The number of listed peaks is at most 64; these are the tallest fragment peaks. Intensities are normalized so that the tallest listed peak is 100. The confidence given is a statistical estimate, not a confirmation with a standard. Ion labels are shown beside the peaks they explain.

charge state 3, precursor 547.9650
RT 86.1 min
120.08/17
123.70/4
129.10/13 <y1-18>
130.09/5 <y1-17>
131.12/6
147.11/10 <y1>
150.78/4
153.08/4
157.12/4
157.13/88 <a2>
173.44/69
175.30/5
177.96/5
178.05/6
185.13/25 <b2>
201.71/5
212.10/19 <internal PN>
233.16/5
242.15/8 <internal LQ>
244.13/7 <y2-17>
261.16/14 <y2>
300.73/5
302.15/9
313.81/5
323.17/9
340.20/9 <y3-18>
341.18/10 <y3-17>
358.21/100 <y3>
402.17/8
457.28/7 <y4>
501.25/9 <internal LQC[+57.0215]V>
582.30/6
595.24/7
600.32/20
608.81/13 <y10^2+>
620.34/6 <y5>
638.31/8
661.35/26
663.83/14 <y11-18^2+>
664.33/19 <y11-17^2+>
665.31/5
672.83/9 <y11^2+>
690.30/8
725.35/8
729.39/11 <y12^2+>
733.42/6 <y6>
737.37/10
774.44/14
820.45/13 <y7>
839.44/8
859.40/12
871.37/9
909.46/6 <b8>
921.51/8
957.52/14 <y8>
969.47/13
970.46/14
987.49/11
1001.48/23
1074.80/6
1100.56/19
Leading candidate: ALLQC[+57.0215]VHSIYVPNK - almost certain, 99%
Modified residues: carbamidomethylation on C5
Molecular formula: C74H120N20O20S
Bonds covered: 11 of 13
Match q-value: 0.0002
Protein match: Spermatogenesis-associated protein 20 (Spata20, Q80YT5)
Precursor neutral mass: 1640.873 Da

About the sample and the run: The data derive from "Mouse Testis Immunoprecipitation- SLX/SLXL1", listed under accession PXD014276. The material is from Mus musculus. Immunoprecipitation of SLX/SLXL1 from mouse testis lysate followed by mass spectrometry. Testes from wild type, Slx knockout, Slxl1 knockout and double knockout males were compared to identify interacting proteins. Conditions of this sample: material: testis lysate; treatment: SLX/SLXL1 antibody immunoprecipitation. The peptides result from digestion with trypsin. Peptides were fragmented with HCD.